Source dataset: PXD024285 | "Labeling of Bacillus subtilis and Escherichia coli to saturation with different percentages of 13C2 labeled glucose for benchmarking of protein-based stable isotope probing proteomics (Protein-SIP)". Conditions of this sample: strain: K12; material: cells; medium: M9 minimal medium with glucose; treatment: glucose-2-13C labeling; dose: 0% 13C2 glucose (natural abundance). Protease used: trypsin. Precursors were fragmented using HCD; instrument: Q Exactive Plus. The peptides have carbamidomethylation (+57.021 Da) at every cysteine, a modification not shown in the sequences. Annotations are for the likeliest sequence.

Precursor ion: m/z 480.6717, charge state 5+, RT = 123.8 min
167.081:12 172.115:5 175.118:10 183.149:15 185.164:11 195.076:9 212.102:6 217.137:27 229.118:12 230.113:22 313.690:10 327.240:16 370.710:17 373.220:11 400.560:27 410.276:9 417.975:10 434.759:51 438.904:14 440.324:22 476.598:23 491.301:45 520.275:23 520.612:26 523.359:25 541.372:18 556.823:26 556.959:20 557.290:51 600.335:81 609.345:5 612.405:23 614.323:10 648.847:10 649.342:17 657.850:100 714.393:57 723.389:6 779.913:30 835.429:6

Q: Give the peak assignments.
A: 175.118 is y1, 373.220 is y3, 313.690 is y5(2+), 370.710 is y6(2+), 434.759 is y7(2+), 491.301 is y8(2+), 556.823 is y9(2+), 600.335 is y10(2+), 400.560 is y10(3+), 657.850 is y11(2+), 438.904 is y11(3+), 714.393 is y12(2+), 476.598 is y12(3+), 779.913 is y13(2+), 520.275 is y13(3+), 327.240 is b3, 440.324 is b4, 541.372 is b5, 612.405 is b6, 609.345 is y5-17, 723.389 is y6-17, 648.847 is y11-18(2+), 649.342 is y11-17(2+), 835.429 is y14-17(2+), 523.359 is b5-18, 212.102 is internal-NP, 229.118 is internal-LD, 230.113 is internal-TQ, 520.612 is y13(3+) M+1

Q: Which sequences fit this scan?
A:
  KVVITATQMLDSMIKNPRPTR	99%

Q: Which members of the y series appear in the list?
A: y1, y3, y5, y6, y7, y8, y9, y10, y11, y12 and y13.

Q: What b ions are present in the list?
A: b3, b4, b5 and b6.